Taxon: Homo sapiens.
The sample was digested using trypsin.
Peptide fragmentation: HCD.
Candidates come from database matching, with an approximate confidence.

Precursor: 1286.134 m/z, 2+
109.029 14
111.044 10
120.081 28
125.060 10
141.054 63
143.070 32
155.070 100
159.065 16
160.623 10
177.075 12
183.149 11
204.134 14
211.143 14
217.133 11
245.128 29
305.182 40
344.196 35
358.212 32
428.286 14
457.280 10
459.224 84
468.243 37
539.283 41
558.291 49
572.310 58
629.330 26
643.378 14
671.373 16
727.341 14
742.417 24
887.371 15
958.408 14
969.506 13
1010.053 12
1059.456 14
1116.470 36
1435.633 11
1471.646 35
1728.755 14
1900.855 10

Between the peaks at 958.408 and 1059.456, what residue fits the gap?
Gap: 101.048 | Match: threonine (T) | Residue mass: 101.048

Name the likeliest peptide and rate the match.
- LPFVDVATGSLGQGLGTAC(cam)GMAYTGK (high)

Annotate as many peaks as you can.
120.081: Imm-F, 183.149: a_2, 204.134: y_2, 211.143: b_2, 217.133: int. PF-CO, 245.128: int. PF, 305.182: y_3, 344.196: int. PFV, 358.212: b_3, 457.280: b_4, 459.224: int. PFVD, 468.243: y_4, 539.283: y_5, 558.291: int. PFVDV, 572.310: b_5, 629.330: int. PFVDVA, 643.378: a_6, 671.373: b_6, 727.341: y_7, 742.417: b_7, 887.371: y_8, 958.408: y_9, 969.506: b_10-H2O, 1059.456: y_10, 1116.470: y_11, 1471.646: y_15

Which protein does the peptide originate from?
Transketolase-like protein 2 (TKTL2, Q9H0I9), residues 116 to 141.

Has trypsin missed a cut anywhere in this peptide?
There are none.

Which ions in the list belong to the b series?
b2, b3, b4, b5, b6 and b7.

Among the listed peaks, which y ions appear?
y2, y3, y4, y5, y7, y8, y9, y10, y11 and y15.